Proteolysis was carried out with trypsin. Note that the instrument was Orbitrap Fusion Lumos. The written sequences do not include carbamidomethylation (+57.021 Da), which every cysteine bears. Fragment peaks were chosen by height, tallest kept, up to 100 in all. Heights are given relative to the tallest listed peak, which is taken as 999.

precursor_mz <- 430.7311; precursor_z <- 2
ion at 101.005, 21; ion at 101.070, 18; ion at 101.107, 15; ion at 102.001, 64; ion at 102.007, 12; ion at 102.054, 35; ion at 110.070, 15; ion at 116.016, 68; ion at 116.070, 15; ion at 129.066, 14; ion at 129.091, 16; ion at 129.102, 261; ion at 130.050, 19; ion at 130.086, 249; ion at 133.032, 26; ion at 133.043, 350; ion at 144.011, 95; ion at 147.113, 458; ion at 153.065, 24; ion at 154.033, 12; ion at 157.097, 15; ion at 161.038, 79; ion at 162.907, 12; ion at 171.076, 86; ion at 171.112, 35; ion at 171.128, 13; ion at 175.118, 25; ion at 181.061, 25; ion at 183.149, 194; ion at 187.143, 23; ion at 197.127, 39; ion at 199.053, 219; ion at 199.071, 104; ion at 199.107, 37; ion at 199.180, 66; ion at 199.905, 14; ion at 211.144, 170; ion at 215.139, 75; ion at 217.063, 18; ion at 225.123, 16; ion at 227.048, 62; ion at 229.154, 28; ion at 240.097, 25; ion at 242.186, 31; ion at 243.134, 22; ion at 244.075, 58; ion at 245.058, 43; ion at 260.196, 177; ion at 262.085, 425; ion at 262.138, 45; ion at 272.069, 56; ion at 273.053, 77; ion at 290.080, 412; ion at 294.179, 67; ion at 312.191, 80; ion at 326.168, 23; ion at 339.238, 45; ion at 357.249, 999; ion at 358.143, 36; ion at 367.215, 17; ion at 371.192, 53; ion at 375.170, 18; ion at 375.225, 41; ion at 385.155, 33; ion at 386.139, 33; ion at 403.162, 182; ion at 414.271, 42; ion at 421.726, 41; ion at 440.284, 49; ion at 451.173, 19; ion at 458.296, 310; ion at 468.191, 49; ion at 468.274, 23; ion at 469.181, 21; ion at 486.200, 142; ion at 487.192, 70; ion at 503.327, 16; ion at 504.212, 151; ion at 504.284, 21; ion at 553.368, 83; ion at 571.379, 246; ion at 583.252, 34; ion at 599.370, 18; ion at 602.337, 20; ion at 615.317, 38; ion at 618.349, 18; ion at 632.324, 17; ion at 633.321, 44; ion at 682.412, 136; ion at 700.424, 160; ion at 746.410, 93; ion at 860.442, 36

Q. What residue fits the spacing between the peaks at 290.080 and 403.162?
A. Between the peaks lies a gap of 113.082, matching leucine or isoleucine (L/I), for which the residue mass is 113.084.

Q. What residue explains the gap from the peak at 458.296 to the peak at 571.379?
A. Delta = 113.083; match: leucine or isoleucine (L/I) (residue mass 113.084).

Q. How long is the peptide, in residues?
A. Its length is 7 residues.

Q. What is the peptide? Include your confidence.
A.
  CELTPLK	near certain, 99%

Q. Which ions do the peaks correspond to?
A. 147.11 -> y1; 260.20 -> y2; 357.25 -> y3; 458.30 -> y4; 571.38 -> y5; 700.42 -> y6; 290.08 -> b2; 403.16 -> b3; 504.21 -> b4; 129.10 -> y1-H2O; 130.09 -> y1-NH3; 242.19 -> y2-H2O; 339.24 -> y3-H2O; 440.28 -> y4-H2O; 553.37 -> y5-H2O; 682.41 -> y6-H2O; 272.07 -> b2-H2O; 385.16 -> b3-H2O; 486.20 -> b4-H2O; 583.25 -> b5-H2O; 133.04 -> a1; 262.09 -> a2; 375.17 -> a3; 421.73 -> prec-H2O++; 171.11 -> TP-CO internal; 183.15 -> PL-CO internal; 187.14 -> LT-CO internal; 197.13 -> LT-H2O internal; 199.11 -> TP internal; 211.14 -> PL internal; 215.14 -> LT internal; 225.12 -> EL-H2O internal; 243.13 -> EL internal; 294.18 -> LTP-H2O internal; 312.19 -> LTP internal; 101.11 -> imm(K); 102.05 -> imm(E)